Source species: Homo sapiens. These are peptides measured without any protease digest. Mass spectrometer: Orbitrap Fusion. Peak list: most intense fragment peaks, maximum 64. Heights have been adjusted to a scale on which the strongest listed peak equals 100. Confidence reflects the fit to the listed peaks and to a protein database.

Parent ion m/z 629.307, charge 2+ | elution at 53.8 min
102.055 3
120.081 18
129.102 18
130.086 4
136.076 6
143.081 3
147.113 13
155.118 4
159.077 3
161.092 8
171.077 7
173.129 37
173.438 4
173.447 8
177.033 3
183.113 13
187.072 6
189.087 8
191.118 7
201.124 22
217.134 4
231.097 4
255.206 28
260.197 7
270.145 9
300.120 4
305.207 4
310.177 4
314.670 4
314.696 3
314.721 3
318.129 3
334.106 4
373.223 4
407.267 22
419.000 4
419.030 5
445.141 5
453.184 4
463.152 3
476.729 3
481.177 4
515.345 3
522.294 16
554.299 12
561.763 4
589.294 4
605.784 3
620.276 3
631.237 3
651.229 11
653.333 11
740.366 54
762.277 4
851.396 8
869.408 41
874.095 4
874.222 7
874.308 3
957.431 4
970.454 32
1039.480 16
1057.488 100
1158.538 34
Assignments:
y1	147.113
y2	260.197
y3	407.267
y4	522.294
y5	653.333
y6	740.366
y7	869.408
y8	970.454
y9	1057.488
y10	1158.538
b2	201.124
y1-H2O	129.102
y1-NH3	130.086
y7-H2O	851.396
y8-H2O(2+)	476.729
y9-H2O	1039.480
b2-H2O	183.113
b3-H2O	270.145
a2	173.129
TS-CO internal	161.092
TS-H2O internal	171.077
TS internal	189.087
TE internal	231.097
STE-H2O internal	300.120
STE internal	318.129
SMD internal	334.106
ESMD internal	463.152
SMDF internal	481.177
immonium E	102.055
immonium F	120.081
Candidate: VTSTESMDFLK
Confidence: 0.99
Formula: C54H88N12O20S
Theoretical neutral mass: 1256.5959 Da
Intensity explained: 74%
Cleavages seen: 10 of 10
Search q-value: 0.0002